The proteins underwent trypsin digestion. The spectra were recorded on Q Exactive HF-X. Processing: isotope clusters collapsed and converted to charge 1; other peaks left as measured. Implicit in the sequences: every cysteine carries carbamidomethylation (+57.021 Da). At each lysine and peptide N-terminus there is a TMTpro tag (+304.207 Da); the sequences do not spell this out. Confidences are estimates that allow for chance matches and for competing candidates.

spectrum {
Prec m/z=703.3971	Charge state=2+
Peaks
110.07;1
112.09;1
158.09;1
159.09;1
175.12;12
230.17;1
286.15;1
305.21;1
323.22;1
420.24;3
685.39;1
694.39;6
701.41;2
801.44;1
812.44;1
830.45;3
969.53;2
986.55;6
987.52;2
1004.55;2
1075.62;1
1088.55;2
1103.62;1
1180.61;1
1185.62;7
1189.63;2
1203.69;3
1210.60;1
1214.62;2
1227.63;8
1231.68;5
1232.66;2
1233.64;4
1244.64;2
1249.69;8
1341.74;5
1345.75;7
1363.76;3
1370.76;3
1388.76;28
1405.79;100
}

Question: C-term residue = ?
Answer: Arginine (R).

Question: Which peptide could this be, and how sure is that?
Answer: DRELWVQR, very high, 99%

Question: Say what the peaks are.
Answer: imm R-NH3 (112.09) | y(1)-NH3 (158.09) | imm W (159.09) | y(1) (175.12) | y(2)-NH3 (286.15) | whole tag (305.21) | b(1) (420.24) | precursor-H2O(2+) (694.39) | y(5) (701.41) | b(4)-NH3 (801.44) | y(6)-H2O (812.44) | y(6) (830.45) | y(7)-NH3 (969.53) | y(7) (986.55) | b(5)-NH3 (987.52) | b(5) (1004.55) | a(6) (1075.62) | b(6) (1103.62) | a(7) (1203.69) | b(7) (1231.68) | precursor (1405.79)

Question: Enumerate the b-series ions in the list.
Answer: b1, b5, b6 and b7.

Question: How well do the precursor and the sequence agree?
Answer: The error is -0.1 ppm relative to the theoretical m/z of 703.3972.